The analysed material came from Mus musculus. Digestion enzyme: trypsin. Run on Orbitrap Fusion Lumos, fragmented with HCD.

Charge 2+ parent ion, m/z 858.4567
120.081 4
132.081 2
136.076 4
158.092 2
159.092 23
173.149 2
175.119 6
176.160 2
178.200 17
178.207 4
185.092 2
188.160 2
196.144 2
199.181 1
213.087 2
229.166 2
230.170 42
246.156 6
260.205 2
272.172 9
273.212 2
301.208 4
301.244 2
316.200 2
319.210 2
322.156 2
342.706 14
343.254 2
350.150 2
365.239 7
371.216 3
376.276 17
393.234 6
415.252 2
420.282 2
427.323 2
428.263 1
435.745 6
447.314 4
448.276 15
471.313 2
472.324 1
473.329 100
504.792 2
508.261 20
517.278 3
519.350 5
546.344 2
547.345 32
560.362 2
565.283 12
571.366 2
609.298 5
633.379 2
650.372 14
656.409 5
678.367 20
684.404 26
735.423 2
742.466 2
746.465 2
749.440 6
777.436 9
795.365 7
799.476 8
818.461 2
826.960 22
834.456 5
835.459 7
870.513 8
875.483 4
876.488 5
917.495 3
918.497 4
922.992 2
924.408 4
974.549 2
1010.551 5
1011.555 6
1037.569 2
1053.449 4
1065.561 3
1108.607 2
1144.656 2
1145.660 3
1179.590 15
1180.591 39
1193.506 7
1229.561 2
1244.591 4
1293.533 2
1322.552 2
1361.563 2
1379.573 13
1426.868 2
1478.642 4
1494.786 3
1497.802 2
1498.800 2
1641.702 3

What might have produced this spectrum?
(+229.16)-YDGLVGM(+15.99)FDPK(+229.16) (99%)

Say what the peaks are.
376.28,y1
473.33,y2
735.42,y4
393.23,b1
508.26,b2
565.28,b3
678.37,b4
777.44,b5
834.46,b6
818.46,y5-64
875.48,y6-64
974.55,y7-64
1144.66,y9-64
917.50,b7-64
1179.59,b9-64
365.24,a1
650.37,a4
749.44,a5
120.08,immonium F
136.08,immonium Y
230.17,intact tag
876.49,y6-64 13C
Probable co-eluting peptide: (+229.16)-AFVHWYVGEGM(+15.99)EEGEFSEAR, charge 3, m/z 859.06; its peaks: y1 175.12, y2 246.16, b2 448.28, b3 547.35, y5 609.30, b4 684.40, y7 795.37, y8 924.41, y9 1053.45